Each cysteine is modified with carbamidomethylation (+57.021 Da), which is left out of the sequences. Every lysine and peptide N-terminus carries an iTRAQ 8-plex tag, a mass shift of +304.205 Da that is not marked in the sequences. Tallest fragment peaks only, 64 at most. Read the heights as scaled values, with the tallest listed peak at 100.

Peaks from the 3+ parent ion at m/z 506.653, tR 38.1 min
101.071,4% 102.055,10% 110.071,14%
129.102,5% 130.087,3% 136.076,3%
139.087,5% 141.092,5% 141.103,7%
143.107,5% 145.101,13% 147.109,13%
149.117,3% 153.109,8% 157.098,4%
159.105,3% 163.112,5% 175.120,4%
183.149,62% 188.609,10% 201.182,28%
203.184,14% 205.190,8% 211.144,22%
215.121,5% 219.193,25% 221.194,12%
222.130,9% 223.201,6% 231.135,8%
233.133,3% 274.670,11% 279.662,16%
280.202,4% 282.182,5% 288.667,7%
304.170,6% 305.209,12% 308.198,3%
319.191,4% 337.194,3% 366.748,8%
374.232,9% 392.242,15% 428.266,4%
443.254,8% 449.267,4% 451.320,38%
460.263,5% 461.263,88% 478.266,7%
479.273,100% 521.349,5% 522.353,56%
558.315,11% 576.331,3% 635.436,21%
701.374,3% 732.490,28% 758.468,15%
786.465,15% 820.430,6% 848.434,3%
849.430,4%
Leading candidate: SSPPIPLAK (prob. 0.99)
Molecular formula: C56[13C]14H120N16[15N]2O18
Matched intensity: 58%
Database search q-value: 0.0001
Fragment annotation:
479.273: b2
461.263: b2-H2O
183.149: PI-CO internal
522.353: y2
451.320: y1
732.490: y4
211.144: PI internal
635.436: y3
758.468: a5
786.465: b5
392.242: b1
305.209: cleaved tag
558.315: b3-H2O
366.748: y4 2+
282.182: PLA internal
576.331: b3
308.198: PPI internal

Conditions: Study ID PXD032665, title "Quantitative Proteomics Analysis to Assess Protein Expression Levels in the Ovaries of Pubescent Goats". The biological material was derived from Capra hircus. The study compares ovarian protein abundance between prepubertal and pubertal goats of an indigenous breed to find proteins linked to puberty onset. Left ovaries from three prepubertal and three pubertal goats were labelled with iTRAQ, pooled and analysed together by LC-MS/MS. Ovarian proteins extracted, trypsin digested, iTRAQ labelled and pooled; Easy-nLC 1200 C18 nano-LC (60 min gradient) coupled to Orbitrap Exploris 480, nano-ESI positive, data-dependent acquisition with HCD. Recorded for this sample: strain: Anhui white goat; material: ovary; itraq mix: prepubertal and pubertal ovaries. The protein sample was treated with trypsin for digestion.